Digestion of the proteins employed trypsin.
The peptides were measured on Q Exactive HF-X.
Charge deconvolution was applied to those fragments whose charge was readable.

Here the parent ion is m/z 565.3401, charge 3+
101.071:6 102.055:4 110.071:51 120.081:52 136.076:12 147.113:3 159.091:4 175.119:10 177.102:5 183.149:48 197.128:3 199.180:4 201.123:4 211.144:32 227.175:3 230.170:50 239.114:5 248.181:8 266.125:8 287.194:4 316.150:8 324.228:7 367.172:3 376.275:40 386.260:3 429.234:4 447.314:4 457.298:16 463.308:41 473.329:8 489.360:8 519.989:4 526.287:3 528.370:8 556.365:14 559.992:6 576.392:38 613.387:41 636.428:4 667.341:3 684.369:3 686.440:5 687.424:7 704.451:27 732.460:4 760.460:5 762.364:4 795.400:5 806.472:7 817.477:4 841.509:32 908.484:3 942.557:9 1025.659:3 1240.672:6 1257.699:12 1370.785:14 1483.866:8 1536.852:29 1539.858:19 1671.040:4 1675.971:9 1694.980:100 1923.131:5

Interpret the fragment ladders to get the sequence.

Converting the precursor at m/z 565.3401 (3+) to neutral mass gives 1692.998 Da.

The y ladder begins at 19.018 (water plus a proton) and is read from the C-terminus:
y1 376.275: +357.257 = K(+229.16)
y2 463.308: +87.033 = S
y3 576.392: +113.084 = L/I
y4 704.451: +128.059 = Q
y5 841.509: +137.058 = H
y6 942.557: +101.048 = T
y? 1257.699: +315.142 = an unread stretch
y? 1370.785: +113.086 = L/I
y? 1483.866: +113.081 = L/I
End of the y ladder to MH+: 210.14 = a gap that fits L/I + P (order open)

The b series goes from the N-terminus, and its starting value is a proton (1.007):
b2 211.144: +210.137 = a gap that fits L/I + P (order open)
b3 324.228: +113.084 = L/I

From these steps alone: {210.137}LL{315.142}THQLSK[+229.1629]. Any L could be I.

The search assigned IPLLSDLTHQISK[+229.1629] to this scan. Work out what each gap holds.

IP weighs 210.137, for the gap of 210.137.
SDL weighs 315.143, for the gap of 315.142.
Calculated mass 1692.998 Da; observed 1692.998 Da.

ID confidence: confident
What each peak is:
ion	m/z
imm H	110.071
cleaved tag	230.170
a2	183.149
y2	463.308
y1	376.275
y3	576.392
y5	841.509
b2	211.144
y4	704.451
y10	1370.785
y9	1257.699
y6	942.557
int HQ	266.125
y11	1483.866
int LSD	316.150
y4-17	687.424
b3	324.228
y9-17	1240.672
imm Q	101.071
y4-18	686.440
int TH	239.114
int LL-28	199.180
int LLSD	429.234
int LS	201.123
int LL	227.175
int THQ	367.172
int PLLSD	526.287